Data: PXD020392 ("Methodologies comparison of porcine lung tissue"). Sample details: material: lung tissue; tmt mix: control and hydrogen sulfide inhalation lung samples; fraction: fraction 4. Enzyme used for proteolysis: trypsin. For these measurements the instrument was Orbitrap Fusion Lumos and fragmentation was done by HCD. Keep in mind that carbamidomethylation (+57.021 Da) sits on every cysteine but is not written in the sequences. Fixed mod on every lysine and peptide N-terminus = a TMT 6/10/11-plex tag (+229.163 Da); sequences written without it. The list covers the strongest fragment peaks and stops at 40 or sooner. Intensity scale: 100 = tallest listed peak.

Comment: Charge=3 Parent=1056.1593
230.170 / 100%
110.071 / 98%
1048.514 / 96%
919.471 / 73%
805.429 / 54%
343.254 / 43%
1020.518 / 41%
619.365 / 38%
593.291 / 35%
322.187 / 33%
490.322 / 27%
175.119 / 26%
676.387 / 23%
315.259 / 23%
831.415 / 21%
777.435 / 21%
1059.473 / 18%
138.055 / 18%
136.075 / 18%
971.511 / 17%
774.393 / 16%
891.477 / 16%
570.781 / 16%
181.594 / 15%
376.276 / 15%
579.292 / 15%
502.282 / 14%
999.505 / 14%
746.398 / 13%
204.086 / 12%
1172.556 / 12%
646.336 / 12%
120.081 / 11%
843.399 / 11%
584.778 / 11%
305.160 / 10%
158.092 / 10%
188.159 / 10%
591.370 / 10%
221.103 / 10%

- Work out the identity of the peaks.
  175.12  y1 +R
322.19  y2 +F
579.29  y4 +QE
843.40  y6 +TY
1059.47  y8 +SE
1172.56  y9 +L
343.25  b1 +L
490.32  b2 +F
619.37  b3 +E
676.39  b4 +G
805.43  b5 +E
919.47  b6 +N
1048.51  b7 +E
593.29  b8++ +H
158.09  y1-NH3
305.16  y2-NH3
584.78  b8-NH3++
315.26  a1
591.37  a3
777.44  a5
891.48  a6
1020.52  a7
110.07  immonium H
120.08  immonium F
136.08  immonium Y
230.17  cleaved tag

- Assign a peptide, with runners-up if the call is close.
  1) LFEGENEHLASM(ox)NNYLSETYQEFR 99%

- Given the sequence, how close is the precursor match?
  theoretical_mz=1056.1590; error=+0.3 ppm.

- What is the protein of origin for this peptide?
  IQ motif containing GTPase activating protein 2 (IQGAP2, A0A8D2A983), residues 1153 to 1176; it is shared, with other genes numbering 5.

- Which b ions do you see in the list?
  b1, b2, b3, b4, b5, b6, b7 and b8.